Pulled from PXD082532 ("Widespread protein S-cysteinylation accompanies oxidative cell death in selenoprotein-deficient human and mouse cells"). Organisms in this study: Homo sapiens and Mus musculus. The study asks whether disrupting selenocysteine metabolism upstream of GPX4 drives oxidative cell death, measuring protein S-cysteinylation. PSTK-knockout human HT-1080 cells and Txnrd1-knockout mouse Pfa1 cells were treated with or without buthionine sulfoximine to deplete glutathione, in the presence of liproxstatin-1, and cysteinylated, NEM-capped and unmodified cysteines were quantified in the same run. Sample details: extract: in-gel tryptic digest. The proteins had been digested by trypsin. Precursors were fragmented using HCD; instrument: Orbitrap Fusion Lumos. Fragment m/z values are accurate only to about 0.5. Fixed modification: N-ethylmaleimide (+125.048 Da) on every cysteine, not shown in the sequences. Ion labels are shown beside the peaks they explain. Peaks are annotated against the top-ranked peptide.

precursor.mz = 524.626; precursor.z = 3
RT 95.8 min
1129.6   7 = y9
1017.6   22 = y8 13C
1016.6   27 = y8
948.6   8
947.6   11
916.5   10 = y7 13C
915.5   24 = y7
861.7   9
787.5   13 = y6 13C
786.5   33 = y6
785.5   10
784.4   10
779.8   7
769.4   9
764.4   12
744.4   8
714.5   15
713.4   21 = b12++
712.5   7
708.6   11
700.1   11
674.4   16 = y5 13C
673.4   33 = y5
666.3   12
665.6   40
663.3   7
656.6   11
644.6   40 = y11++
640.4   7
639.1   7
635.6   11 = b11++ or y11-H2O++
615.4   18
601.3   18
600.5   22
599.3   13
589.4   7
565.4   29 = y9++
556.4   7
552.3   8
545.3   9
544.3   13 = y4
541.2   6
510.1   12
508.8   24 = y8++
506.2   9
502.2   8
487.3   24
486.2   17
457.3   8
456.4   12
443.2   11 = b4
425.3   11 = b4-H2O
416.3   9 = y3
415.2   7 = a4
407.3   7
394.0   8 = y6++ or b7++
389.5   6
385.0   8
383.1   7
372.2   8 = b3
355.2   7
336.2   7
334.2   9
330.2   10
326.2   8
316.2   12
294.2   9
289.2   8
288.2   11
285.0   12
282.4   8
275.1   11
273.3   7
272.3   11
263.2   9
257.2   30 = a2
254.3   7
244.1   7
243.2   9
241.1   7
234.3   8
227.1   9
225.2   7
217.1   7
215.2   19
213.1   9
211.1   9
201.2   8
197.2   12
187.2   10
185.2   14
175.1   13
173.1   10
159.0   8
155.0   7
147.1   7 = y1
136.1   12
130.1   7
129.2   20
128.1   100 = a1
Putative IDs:
1. [+42.0106]-LESALTELEQLRK, leaning, 80%